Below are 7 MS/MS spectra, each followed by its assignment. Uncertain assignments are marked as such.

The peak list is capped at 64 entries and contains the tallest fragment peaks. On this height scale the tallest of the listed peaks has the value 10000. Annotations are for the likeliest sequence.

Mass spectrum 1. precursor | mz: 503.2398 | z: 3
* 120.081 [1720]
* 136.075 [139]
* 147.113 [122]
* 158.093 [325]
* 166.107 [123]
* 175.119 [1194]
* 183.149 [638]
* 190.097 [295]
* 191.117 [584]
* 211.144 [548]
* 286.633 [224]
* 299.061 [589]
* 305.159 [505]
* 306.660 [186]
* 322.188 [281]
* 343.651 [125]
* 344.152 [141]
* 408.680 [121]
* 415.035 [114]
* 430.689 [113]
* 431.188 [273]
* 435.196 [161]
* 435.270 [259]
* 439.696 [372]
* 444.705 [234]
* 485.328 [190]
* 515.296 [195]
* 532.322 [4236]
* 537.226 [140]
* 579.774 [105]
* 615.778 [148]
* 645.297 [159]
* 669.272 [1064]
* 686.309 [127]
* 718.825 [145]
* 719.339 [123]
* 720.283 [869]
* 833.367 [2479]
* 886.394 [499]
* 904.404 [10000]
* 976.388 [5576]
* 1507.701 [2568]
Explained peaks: {"175.119": "y1", "322.188": "y2", "435.270": "y3", "532.322": "y4", "645.297": "y10 2+", "976.388": "b8", "158.093": "y1-NH3", "515.296": "y4-NH3", "579.774": "y9-NH3 2+", "191.117": "a2", "305.159": "a3", "1507.701": "prec", "183.149": "int(PI-CO)", "211.144": "int(PI)", "120.081": "imm. F"}
Interpretation: AFNMFVLDPIFR with a calcium ion in place of two protons (+37.947 Da); the site is not settled
Match confidence: fairly high
Close rivals: none found

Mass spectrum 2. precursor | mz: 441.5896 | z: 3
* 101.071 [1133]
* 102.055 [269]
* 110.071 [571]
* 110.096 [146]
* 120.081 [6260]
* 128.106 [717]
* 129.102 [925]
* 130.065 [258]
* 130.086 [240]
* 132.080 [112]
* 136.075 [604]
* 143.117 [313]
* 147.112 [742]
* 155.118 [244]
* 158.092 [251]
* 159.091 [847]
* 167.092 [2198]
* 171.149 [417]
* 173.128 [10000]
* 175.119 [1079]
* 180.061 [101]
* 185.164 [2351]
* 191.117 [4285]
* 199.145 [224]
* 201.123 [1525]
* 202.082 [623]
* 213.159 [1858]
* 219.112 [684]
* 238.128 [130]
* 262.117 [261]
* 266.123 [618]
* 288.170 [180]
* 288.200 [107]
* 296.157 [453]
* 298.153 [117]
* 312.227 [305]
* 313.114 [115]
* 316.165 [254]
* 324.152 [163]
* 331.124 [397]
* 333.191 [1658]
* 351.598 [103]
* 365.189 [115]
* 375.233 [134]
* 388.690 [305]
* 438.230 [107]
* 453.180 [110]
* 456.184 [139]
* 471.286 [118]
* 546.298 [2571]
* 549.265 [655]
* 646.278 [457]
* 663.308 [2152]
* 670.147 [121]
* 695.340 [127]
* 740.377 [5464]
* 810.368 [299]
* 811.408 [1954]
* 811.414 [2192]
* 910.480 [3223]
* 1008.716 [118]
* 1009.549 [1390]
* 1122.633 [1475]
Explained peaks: {"175.119": "y1", "288.200": "y2", "375.233": "y3", "546.298": "y5", "740.377": "y6", "811.414": "y7", "910.480": "y8", "1009.549": "y9", "1122.633": "y10", "201.123": "b2", "158.092": "y1-NH3", "173.128": "a2", "171.149": "int(VV-CO)", "185.164": "int(VL-CO)", "199.145": "int(VV)", "202.082": "int(NS)", "213.159": "int(VL)", "238.128": "int(AH(+57.02)-CO)", "266.123": "int(AH(+57.02))", "312.227": "int(VLV)", "365.189": "int(VAH(+57.02))", "453.180": "int(H(+57.02)GNS)", "110.071": "imm. H"}
Interpretation: TVLVVAH(+57.02)GNSLR
Match confidence: medium
Close rivals: none found

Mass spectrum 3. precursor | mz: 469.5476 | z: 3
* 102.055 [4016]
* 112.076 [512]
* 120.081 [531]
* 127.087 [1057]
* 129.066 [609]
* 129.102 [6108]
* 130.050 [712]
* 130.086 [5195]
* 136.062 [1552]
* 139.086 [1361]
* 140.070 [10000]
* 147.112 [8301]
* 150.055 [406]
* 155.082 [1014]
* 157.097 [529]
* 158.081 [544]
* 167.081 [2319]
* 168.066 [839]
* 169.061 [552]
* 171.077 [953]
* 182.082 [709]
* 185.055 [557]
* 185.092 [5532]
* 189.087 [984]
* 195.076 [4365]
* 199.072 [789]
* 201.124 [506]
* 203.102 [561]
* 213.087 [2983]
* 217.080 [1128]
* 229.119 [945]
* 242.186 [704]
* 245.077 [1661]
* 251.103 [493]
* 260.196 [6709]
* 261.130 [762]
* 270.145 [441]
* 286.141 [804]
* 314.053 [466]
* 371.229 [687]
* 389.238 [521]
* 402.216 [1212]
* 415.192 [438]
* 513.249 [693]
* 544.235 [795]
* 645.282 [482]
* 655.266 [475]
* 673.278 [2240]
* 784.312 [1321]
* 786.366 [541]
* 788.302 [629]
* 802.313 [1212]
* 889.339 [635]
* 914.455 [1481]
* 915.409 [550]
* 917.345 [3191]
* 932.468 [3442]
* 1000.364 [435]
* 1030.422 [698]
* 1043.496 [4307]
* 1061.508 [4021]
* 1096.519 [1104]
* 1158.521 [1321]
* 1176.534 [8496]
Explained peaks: {"147.112": "y1", "260.196": "y2", "389.238": "y3", "402.216": "y6 2+", "932.468": "y7", "1061.508": "y8", "1176.534": "y9", "129.102": "y1-H2O", "130.086": "y1-NH3", "242.186": "y2-H2O", "371.229": "y3-H2O", "914.455": "y7-H2O", "1043.496": "y8-H2O", "1158.521": "y9-H2O", "213.087": "b2-H2O", "102.055": "a1", "203.102": "a2", "189.087": "int(TD-CO)", "199.072": "int(TD-H2O)", "217.080": "int(TD)", "245.077": "int(DE)", "415.192": "int(EER)", "544.235": "int(EERE)"}
Interpretation: ETDEEREEELK
Match confidence: high
Close rivals: none found
Elemental formula: C56H91N15O27
Cleavage: one end was not made by the enzyme

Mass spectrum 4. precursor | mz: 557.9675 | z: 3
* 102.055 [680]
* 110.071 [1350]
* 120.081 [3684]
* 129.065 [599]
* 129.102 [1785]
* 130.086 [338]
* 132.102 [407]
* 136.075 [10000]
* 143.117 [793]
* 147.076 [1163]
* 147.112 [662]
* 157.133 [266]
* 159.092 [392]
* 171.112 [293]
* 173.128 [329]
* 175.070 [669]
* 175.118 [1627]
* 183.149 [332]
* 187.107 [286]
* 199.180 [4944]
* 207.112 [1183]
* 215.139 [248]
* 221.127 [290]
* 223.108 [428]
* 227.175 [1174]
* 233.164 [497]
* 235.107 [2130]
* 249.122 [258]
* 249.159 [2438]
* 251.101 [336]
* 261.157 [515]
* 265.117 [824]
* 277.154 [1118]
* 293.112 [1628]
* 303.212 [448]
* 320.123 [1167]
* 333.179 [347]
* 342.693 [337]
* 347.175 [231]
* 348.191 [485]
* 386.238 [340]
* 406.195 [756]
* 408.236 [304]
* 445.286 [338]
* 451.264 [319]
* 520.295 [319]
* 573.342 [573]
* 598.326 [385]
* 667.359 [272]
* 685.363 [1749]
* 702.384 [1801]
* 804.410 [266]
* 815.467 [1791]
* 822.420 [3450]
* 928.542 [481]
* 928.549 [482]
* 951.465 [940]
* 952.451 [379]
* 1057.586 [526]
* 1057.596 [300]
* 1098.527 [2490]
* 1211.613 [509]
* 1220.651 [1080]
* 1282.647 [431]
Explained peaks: {"175.118": "y1", "303.212": "y2", "445.286": "y4", "573.342": "y5", "702.384": "y6", "815.467": "y7", "408.236": "y7 2+", "928.549": "y8", "1057.596": "y9", "1220.651": "y10", "175.070": "b2", "1098.527": "b9", "685.363": "y6-NH3", "342.693": "y6-H2O 2+", "520.295": "y9-H2O 2+", "320.123": "b3-H2O", "951.465": "b8-H2O", "147.076": "a2", "199.180": "int(II-CO)", "223.108": "int(SY-CO)", "227.175": "int(II)", "249.159": "int(YL-CO)", "251.101": "int(SY)", "265.117": "int(YE-CO)", "277.154": "int(YL)", "293.112": "int(YE)", "406.195": "int(LYE)", "102.055": "imm. E", "136.075": "imm. Y"}
Interpretation: SSYLYEIIEQAAKR selected as M+1
Match confidence: fairly high
Close rivals: none found
Elemental formula: C75H119N19O24

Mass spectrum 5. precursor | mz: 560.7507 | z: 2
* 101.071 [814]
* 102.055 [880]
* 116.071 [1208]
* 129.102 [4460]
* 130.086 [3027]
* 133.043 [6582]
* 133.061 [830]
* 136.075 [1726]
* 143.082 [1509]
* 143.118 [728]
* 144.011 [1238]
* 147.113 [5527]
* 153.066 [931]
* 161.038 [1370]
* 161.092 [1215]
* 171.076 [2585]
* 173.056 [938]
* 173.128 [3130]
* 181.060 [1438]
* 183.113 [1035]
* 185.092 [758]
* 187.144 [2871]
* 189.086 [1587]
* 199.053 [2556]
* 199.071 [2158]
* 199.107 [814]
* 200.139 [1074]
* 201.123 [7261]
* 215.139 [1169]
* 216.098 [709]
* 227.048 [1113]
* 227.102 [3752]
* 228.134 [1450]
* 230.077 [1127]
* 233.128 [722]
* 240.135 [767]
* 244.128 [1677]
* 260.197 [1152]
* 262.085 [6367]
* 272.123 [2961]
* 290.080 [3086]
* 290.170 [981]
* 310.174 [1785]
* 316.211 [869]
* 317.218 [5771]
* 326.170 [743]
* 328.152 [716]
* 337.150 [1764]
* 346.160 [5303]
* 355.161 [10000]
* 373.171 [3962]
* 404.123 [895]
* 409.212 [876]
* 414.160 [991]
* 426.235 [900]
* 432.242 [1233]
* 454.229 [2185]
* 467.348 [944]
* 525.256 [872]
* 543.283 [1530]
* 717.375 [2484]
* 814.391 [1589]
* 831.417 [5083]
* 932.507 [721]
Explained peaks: no assignments
Interpretation: no reliable match

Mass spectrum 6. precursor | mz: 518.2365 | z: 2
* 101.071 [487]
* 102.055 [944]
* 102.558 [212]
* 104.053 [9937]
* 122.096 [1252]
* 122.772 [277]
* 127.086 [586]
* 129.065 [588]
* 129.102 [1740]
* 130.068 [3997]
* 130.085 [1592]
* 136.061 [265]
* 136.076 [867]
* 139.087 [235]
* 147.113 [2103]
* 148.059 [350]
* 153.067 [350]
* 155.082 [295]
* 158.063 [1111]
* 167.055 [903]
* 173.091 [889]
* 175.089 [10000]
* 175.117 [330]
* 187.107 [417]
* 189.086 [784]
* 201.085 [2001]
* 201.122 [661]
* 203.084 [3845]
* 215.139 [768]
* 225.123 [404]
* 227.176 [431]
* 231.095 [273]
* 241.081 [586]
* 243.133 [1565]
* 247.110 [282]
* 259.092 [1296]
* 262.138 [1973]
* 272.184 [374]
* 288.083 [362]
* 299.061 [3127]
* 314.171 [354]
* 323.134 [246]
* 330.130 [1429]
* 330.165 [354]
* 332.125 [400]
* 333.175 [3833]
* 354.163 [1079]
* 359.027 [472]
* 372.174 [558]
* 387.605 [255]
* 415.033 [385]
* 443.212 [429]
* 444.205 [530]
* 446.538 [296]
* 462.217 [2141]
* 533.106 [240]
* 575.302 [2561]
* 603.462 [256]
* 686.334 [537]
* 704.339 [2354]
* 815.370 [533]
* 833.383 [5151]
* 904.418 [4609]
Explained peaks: {"147.113": "y1", "262.138": "y2", "333.175": "y3", "462.217": "y4", "575.302": "y5", "704.339": "y6", "833.383": "y7", "904.418": "y8", "203.084": "b2", "332.125": "b3", "129.102": "y1-H2O", "130.085": "y1-NH3", "444.205": "y4-H2O", "686.334": "y6-H2O", "815.370": "y7-H2O", "175.089": "a2", "173.091": "int(AE-CO)", "201.085": "int(AE)", "215.139": "int(EL-CO)", "225.123": "int(EL-H2O)", "231.095": "int(EE-CO)", "241.081": "int(EE-H2O)", "243.133": "int(EL)", "259.092": "int(EE)", "314.171": "int(LEA)", "330.130": "int(AEE)", "354.163": "int(EEL-H2O)", "372.174": "int(EEL)", "443.212": "int(AEEL)", "102.055": "imm. E", "104.053": "imm. M"}
Interpretation: MAEELEADK
Match confidence: high
Close rivals: none found
Elemental formula: C42H70N10O18S
Cleavage: one end was not made by the enzyme

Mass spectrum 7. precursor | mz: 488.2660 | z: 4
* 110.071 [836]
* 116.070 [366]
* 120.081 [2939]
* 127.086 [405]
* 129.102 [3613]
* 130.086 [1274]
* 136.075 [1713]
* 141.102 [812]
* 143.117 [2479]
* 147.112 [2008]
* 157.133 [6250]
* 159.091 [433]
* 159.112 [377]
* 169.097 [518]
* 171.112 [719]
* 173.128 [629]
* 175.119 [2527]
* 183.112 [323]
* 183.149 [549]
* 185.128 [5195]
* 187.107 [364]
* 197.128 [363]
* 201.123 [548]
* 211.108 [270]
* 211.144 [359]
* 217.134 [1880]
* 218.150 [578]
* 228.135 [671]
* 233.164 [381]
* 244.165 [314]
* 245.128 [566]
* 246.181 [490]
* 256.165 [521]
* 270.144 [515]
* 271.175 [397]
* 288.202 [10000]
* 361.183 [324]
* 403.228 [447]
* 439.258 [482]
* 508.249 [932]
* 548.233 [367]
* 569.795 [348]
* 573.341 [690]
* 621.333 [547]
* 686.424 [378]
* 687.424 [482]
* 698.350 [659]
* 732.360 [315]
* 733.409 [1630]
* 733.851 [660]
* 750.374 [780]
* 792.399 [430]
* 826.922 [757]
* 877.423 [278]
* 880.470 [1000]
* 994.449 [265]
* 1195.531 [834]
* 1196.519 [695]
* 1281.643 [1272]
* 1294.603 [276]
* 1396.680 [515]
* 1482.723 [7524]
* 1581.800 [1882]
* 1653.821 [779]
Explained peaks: {"175.119": "y1", "288.202": "y2", "403.228": "y3", "1281.643": "y10", "698.350": "y11 2+", "1482.723": "y12", "1581.800": "y13", "826.922": "y14 2+", "185.128": "b2", "271.175": "y2-NH3", "877.423": "y7-NH3", "157.133": "a2", "143.117": "int(AV-CO)", "159.112": "int(VS-CO)", "169.097": "int(VS-H2O)", "171.112": "int(AV)", "187.107": "int(VS)", "256.165": "int(ALA)", "136.075": "imm. Y"}
Interpretation: LALAVSNTTK(+57.02)GYRDDLR
Match confidence: medium
Close rivals: none found

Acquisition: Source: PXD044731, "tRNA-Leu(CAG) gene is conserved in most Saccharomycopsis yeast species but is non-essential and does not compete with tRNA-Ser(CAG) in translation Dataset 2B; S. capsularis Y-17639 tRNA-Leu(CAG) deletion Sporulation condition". Sample source (organism): Saccharomycopsis capsularis. The peptides result from digestion with trypsin. Measurements were performed with Q Exactive as the instrument. Fragment peaks have been charge-reduced to 1+ wherever their charge could be determined.